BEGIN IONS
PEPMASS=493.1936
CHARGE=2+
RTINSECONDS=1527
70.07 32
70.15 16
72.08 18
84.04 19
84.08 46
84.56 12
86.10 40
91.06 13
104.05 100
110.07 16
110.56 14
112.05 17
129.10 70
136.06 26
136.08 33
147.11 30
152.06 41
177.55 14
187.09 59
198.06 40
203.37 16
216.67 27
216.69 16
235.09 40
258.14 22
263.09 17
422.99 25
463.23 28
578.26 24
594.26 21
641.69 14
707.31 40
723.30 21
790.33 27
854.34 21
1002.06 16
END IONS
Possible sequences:
1. MMEDGM(ox)QK (tentative, 45%)
2. MM(ox)EDGMQK (tentative, 40%)
3. M(ox)MEDGMQK (speculative, 10%)
Same sequence; the site is what is uncertain.
Peak annotations (best match):
| m/z | ion |
|---|---|
| 147.11 | y1 +K |
| 594.26 | y5 |
| 723.30 | y6 +E |
| 854.34 | y7 +M |
| 263.09 | b2 +MM |
| 129.10 | y1-H2O |
| 258.14 | y2-NH3 |
| 235.09 | a2 |
| 84.04 | imm E-H2O |
| 84.08 | imm K-NH3 |
| 104.05 | imm M |

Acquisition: Material from Segatella baroniae B14 was analysed. Recorded for this sample: strain: B14; material: cells; medium: M2-B. The digest was prepared with trypsin. Instrument used: Q Exactive HF. Fragmentation used: HCD.